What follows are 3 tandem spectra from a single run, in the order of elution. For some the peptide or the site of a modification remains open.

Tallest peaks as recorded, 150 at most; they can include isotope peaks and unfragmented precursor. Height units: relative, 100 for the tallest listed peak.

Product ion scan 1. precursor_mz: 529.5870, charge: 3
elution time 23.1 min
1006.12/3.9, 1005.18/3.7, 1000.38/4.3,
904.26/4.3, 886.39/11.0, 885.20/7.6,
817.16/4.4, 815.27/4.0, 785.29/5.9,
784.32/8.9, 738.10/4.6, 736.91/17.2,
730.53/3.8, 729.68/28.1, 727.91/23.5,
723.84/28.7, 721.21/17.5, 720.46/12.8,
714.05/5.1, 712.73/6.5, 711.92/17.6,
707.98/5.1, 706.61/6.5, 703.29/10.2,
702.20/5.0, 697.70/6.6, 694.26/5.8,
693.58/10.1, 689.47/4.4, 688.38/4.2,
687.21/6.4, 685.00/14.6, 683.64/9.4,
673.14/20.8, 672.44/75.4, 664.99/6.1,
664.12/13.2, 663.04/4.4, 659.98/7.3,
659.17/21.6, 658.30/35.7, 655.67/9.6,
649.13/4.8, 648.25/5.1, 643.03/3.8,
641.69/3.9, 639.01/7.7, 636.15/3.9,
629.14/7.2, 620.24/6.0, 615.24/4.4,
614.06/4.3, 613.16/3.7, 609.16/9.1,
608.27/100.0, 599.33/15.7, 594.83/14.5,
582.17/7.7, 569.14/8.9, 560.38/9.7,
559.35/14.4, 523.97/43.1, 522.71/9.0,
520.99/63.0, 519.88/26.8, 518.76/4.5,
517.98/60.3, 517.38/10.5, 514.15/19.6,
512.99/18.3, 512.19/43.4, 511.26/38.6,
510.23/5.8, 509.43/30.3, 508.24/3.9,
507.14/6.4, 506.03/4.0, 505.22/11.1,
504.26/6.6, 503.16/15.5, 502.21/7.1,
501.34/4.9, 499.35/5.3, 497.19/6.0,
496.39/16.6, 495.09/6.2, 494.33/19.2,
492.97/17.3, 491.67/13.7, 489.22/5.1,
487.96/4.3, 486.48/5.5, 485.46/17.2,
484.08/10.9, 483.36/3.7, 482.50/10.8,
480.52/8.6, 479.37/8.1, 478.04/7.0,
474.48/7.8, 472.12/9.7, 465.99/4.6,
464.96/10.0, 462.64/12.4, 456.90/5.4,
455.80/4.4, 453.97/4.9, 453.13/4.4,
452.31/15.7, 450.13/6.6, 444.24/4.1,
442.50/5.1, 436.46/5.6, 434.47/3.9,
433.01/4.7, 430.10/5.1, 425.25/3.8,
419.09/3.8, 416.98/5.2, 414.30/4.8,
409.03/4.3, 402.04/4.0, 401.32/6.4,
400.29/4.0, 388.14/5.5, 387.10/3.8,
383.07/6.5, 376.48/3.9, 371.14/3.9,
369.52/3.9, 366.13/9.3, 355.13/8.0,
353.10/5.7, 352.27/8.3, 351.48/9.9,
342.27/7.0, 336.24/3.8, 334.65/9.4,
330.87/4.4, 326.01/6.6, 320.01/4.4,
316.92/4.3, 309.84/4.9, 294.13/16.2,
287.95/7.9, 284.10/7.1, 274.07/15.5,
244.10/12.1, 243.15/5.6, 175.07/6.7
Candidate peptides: {"NEKPLTSDDHCSLK": "99%"}
Error: -0.9 ppm; Backbone bonds with an ion: 6 of 13; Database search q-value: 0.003
Assignments: y11++ 608.27, y12++ 672.44, prec-H2O+++ 523.97, b13++ 721.21, y13++ 736.91, y9++ 503.16, b2 244.10, b10++ or y5-H2O 569.14, b3-NH3 355.13, b9 1000.38

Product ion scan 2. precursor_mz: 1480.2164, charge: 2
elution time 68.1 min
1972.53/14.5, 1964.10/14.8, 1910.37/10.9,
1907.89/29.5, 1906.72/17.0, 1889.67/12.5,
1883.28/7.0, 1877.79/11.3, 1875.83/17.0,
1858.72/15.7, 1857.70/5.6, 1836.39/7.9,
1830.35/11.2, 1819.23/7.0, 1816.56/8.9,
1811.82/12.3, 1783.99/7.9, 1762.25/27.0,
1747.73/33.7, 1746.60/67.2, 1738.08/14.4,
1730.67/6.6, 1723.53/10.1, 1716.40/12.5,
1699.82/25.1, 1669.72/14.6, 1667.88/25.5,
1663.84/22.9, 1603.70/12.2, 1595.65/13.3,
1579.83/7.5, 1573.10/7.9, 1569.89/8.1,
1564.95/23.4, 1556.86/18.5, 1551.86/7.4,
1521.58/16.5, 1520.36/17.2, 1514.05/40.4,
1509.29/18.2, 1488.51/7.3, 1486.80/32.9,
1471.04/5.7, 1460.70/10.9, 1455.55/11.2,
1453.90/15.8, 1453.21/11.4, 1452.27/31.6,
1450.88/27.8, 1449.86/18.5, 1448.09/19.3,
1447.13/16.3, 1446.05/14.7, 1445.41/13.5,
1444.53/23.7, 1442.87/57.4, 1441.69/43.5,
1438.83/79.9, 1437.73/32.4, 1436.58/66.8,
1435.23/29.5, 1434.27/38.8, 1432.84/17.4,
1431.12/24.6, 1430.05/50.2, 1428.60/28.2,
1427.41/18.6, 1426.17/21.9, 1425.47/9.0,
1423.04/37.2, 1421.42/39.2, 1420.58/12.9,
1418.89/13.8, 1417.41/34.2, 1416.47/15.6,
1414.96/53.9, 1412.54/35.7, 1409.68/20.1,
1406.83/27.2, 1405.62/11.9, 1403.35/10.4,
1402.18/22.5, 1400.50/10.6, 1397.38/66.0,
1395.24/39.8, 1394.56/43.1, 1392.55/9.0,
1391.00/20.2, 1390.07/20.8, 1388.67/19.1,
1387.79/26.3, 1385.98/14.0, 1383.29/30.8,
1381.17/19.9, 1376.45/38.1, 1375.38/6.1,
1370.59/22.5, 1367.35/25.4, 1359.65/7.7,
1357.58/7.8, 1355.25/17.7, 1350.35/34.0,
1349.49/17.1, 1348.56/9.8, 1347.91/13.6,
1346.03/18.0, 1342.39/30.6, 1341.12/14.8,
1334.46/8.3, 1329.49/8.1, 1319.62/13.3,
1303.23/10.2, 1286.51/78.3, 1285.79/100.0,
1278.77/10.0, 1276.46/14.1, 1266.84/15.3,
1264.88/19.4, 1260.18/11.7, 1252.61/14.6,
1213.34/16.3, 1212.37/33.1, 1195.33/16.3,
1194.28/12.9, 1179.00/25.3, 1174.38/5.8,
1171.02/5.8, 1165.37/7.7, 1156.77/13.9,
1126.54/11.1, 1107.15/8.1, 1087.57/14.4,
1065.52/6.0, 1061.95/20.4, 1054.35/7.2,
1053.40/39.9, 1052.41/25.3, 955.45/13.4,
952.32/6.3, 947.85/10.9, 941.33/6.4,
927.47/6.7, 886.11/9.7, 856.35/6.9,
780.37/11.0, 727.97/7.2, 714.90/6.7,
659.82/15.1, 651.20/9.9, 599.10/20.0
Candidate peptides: {"FIQPEEPELEPEPEEIPVQEPEPEK as its M+1 isotope": "65%", "anything else": "35%"}
Assignments: y22++ 1285.79, y15 1746.60, y15 iso1 1747.73, b10 1212.37, y9 1052.41, y5 599.10, y23++ 1349.49, y16 1875.83, b16 1906.72, b10-NH3 1195.33, b10 iso1 1213.34, y16-NH3 1858.72, y11-H2O or y22-H2O++ 1276.46, y8 955.45, b10-H2O 1194.28, b12-H2O 1420.58, b16-NH3 1889.67, y10 1165.37, y6 727.97, y7 856.35, b8-H2O 952.32, b9-H2O 1065.52, y16-H2O 1857.70

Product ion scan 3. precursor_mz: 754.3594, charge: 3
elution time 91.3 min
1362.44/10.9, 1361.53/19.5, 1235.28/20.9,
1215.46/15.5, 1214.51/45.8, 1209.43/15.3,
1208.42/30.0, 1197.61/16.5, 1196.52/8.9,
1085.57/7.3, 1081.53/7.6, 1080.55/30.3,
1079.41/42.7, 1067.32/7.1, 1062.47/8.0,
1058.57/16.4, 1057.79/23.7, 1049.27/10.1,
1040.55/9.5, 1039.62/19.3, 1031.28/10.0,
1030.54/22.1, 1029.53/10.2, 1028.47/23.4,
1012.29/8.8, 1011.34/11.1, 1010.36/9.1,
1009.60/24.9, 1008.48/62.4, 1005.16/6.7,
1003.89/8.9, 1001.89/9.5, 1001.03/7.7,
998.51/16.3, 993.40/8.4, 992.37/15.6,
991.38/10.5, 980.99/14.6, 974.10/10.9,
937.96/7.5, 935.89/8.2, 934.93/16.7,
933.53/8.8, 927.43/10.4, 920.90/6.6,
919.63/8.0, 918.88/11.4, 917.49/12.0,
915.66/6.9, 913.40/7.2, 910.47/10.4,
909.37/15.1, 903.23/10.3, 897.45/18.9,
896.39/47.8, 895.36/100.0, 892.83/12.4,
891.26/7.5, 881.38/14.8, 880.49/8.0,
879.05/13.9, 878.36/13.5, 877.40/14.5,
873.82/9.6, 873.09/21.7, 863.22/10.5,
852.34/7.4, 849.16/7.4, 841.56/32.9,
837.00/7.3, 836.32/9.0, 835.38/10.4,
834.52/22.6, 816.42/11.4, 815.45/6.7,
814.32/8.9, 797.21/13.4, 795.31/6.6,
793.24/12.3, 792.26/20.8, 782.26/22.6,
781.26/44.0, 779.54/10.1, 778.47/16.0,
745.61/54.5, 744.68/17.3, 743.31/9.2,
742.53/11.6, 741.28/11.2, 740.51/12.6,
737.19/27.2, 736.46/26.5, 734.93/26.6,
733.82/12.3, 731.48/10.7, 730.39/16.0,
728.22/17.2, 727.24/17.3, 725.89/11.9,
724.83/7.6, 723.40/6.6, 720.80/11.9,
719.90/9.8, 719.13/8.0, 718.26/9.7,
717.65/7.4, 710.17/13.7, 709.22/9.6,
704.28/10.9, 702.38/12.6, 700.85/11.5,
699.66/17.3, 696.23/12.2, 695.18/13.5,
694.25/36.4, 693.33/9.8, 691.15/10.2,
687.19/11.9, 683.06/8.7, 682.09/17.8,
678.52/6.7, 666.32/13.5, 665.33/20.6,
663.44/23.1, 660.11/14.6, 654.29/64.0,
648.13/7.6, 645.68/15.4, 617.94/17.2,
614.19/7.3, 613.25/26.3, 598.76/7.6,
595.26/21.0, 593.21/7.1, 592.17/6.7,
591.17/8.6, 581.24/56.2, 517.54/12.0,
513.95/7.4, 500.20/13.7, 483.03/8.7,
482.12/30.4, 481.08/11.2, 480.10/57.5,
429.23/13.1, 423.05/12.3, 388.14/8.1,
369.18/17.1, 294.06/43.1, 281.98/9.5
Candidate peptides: {"SLDLSGQ[+0.9840]AFDEAYAEFQQLK": "40%", "SLDLSGQAFDEAYAEFQQLK as its M+1 isotope": "5%", "anything else": "55%"}
Assignments (first sequence): y5 663.44, y6 792.26, b4 429.23, b7 702.38, y6 iso1 793.24, y18++ 1031.28, y3 388.14, y8++ 513.95

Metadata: The protease used was trypsin. The fragments were produced by CID. Fragment m/z values are accurate only to about 0.5.